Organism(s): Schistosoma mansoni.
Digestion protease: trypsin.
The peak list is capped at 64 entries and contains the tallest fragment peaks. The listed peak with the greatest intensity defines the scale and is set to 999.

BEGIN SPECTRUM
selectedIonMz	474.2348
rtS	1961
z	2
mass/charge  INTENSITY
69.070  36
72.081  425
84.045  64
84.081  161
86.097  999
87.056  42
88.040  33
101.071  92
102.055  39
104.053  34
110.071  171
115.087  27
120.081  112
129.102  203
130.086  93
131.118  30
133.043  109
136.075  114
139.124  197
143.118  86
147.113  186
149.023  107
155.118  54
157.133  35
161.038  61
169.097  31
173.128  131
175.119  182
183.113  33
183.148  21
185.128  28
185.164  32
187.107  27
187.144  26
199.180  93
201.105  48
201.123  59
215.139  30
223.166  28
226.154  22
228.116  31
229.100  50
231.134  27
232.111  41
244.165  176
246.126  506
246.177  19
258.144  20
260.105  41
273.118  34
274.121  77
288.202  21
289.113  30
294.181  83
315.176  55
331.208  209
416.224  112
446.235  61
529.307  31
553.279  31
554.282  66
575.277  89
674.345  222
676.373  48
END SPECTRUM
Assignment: C[+57.0215]IVEDGVR
Estimated probability: 99%
Elemental formula: C38H66N12O14S | Mass error: +0.9 ppm | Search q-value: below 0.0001 | Source protein: mannose-1-phosphate guanylyltransferase (A0A3Q0KDS2) | Measured neutral mass: 946.455 Da | Order taken from the database: C1-I2, G6-V7
Peak identities: 175.119: y1; 331.208: y3; 446.235: y4; 575.277: y5; 674.345: y6; 274.121: b2; 133.043: a1; 246.126: a2; 72.081: Imm-V; 84.045: Imm-E-18; 86.097: Imm-L/I; 88.040: Imm-D; 102.055: Imm-E
Likely also present: SGQFIPGSR [z=2] - 273.118: b3; 416.224: y4; 529.307: y5; 676.373: y6